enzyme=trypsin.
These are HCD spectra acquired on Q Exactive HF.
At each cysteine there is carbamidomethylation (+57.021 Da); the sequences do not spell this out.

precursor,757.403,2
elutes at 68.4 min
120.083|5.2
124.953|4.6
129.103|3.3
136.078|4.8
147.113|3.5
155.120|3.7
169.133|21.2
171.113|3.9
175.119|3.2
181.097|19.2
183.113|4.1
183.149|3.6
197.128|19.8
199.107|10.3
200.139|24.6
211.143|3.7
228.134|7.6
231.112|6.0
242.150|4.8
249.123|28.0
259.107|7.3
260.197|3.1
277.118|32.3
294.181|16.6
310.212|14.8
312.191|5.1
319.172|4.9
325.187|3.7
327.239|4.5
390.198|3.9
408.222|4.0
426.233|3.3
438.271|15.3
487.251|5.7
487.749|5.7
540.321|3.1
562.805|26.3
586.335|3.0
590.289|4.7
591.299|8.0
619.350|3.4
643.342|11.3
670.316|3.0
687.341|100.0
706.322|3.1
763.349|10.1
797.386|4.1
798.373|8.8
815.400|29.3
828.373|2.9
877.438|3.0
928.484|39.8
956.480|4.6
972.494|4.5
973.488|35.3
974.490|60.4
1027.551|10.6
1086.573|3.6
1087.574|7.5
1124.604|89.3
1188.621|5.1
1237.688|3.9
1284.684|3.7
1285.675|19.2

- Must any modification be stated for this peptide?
  No, none.

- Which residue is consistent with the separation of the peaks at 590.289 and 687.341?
  The spacing comes out at 97.052. That corresponds to proline (P), residue mass 97.053.

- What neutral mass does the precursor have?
  1512.791 Da, found by subtracting 1.00728 from the m/z and multiplying the difference by 2.

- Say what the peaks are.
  {"y_1 +R": 175.119, "y_3 +SG": 319.172, "y_6 +AAE": 590.289, "y_7 +P": 687.341, "y_8 +Q": 815.400, "y_9 +L": 928.484, "y_10 +V": 1027.551, "y_11 +P": 1124.604, "y_11^2+": 562.805, "y_12 +L": 1237.688, "y_12^2+": 619.350, "b_2 +EF": 277.118, "b_3 +L": 390.198, "b_4 +P": 487.251, "y_7-17": 670.316, "y_8-18": 797.386, "y_8-17": 798.373, "b_2-18": 259.107, "a_2": 249.123, "internal-PV-28": 169.133, "internal-LP-28": 183.149, "internal-PV": 197.128, "internal-LP": 211.143, "internal-LQ": 242.150, "internal-LPV": 310.212, "internal-PVLQ": 438.271, "imm F": 120.083}

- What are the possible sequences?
  EFLPVLQPAAESGR [0.99]

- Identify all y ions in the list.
  y1, y3, y6, y7, y8, y9, y10, y11 and y12.